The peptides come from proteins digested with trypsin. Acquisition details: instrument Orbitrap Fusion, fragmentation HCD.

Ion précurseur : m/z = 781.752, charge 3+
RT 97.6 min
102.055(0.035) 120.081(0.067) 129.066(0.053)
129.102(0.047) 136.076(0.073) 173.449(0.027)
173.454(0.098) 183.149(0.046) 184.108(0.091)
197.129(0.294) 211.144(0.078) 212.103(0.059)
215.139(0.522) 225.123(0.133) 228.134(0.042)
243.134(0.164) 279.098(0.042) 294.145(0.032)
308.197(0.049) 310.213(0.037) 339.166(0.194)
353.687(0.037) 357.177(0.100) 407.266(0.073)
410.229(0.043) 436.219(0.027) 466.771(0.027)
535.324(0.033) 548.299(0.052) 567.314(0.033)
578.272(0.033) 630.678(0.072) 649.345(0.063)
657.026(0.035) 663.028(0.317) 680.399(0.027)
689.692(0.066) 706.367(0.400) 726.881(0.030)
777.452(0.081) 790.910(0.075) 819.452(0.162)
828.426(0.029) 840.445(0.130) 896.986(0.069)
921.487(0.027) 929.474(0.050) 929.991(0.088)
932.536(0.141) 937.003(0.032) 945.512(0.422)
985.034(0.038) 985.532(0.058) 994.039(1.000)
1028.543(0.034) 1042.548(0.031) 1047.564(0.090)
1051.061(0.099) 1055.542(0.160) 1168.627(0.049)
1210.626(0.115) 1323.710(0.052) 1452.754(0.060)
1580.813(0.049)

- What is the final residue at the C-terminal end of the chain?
  Residue: lysine (K).

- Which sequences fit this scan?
  EINPPLVQELYDLLGTMNRK, 0.99

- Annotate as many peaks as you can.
  102.055 = a1 | 129.102 = y1-H2O | 136.076 = Imm-Y | 183.149 = int(PL-CO) | 184.108 = int(NP-CO) | 211.144 = int(PL) | 212.103 = int(NP) | 215.139 = a2 | 225.123 = b2-H2O | 228.134 = int(IN) | 243.134 = b2 | 279.098 = int(YD) | 308.197 = int(PPL) | 310.213 = int(PLV) | 339.166 = b3-H2O | 353.687 = y6^2 | 357.177 = b3 | 407.266 = int(PPLV) | 410.229 = y7^2 | 436.219 = b4-H2O | 466.771 = y8^2 | 535.324 = int(PPLVQ) | 548.299 = y4 | 567.314 = int(PLVQE) | 649.345 = y5 | 663.028 = y17^3 | 680.399 = int(PLVQEL) | 706.367 = y6 | 726.881 = y12^2 | 790.910 = y13^2 | 819.452 = y7 | 840.445 = y14^2 | 896.986 = y15^2 | 932.536 = y8 | 937.003 = y16-NH3^2 | 945.512 = y16^2 | 985.034 = y17-H2O^2 | 985.532 = y17-NH3^2 | 994.039 = y17^2 | 1042.548 = y18-NH3^2 | 1047.564 = y9 | 1051.061 = y18^2 | 1210.626 = y10 | 1323.710 = y11 | 1452.754 = y12 | 1580.813 = y13